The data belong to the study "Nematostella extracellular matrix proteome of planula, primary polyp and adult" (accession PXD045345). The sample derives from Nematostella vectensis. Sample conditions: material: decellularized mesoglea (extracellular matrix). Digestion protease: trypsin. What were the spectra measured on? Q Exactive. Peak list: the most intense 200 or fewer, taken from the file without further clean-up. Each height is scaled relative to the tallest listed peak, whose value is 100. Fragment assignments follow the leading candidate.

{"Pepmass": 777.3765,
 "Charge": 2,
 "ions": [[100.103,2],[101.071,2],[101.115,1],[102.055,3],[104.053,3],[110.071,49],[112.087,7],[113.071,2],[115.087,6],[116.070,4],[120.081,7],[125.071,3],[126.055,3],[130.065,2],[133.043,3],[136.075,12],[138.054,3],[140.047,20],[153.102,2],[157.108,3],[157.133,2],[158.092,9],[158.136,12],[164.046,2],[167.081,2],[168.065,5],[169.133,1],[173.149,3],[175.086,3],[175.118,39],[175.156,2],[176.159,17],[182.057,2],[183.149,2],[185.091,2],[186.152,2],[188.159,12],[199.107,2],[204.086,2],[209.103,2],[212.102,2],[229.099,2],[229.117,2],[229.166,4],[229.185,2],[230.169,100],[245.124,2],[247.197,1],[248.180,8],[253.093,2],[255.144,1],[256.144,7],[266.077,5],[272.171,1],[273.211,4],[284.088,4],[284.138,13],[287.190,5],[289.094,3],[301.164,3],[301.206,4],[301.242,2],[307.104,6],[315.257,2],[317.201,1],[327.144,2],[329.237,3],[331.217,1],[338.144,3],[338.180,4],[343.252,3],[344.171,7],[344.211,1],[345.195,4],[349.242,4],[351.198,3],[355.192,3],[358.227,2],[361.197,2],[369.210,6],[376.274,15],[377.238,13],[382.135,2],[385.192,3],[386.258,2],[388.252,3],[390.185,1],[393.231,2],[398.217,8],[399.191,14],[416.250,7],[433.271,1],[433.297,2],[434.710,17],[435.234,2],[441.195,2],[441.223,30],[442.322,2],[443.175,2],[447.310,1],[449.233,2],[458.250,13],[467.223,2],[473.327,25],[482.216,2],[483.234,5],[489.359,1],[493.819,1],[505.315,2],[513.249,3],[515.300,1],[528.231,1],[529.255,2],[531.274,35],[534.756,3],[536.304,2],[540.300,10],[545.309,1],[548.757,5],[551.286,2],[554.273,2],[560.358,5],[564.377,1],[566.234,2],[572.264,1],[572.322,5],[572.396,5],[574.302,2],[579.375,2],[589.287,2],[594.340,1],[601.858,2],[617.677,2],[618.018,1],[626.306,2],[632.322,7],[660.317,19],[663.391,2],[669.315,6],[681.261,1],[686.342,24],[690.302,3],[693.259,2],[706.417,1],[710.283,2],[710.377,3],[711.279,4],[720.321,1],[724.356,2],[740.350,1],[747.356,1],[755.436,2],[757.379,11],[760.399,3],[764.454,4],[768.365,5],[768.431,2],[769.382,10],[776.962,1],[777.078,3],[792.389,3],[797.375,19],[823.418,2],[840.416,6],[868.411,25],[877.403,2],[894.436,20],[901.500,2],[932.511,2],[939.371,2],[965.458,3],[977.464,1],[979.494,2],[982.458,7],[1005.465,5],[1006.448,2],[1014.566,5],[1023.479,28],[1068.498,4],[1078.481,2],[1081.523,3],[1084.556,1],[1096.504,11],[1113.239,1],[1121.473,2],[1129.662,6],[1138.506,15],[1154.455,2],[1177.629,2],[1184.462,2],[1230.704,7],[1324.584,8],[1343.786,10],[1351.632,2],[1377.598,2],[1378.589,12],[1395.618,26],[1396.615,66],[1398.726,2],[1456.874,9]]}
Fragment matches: 175.118 [y1], 361.197 [y2], 458.250 [y3], 589.287 [y4], 686.342 [y5], 757.379 [y6], 894.436 [y7], 1023.479 [y8], 1138.506 [y9], 416.250 [b1], 531.274 [b2], 660.317 [b3], 797.375 [b4], 868.411 [b5], 434.710 [b5²⁺], 965.458 [b6], 483.234 [b6²⁺], 1096.504 [b7], 548.757 [b7²⁺], 157.108 [y1-H2O], 158.092 [y1-NH3], 344.171 [y2-NH3], 441.223 [y3-NH3], 572.264 [y4-NH3], 669.315 [y5-NH3], 740.350 [y6-NH3], 877.403 [y7-NH3], 1005.465 [y8-H2O], 1006.448 [y8-NH3], 1121.473 [y9-NH3], 388.252 [a1], 632.322 [a3], 769.382 [a4], 840.416 [a5], 768.365 [p-H2O²⁺], 338.144 [int EHA], 382.135 [int DEH], 102.055 [Imm-E], 104.053 [Imm-M], 110.071 [Imm-H], 112.087 [Imm-R-NH3], 230.169 [tag ion]
Match: (tmt)-WDEHAPMPWR (very high, 99%)
Mods: a TMT 6/10/11-plex tag on the N-terminus
Molecular formula: C69[13C]4H101N18[15N]O17S
Precursor mass error: -4.1 ppm
Matched intensity: 46%
Backbone bonds with an ion: 9 of 9
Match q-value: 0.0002
Source protein: Endothelin-converting enzyme 1 (NEMVEDRAFT_v1g157697, A7REV1)
Taxon: Nematostella vectensis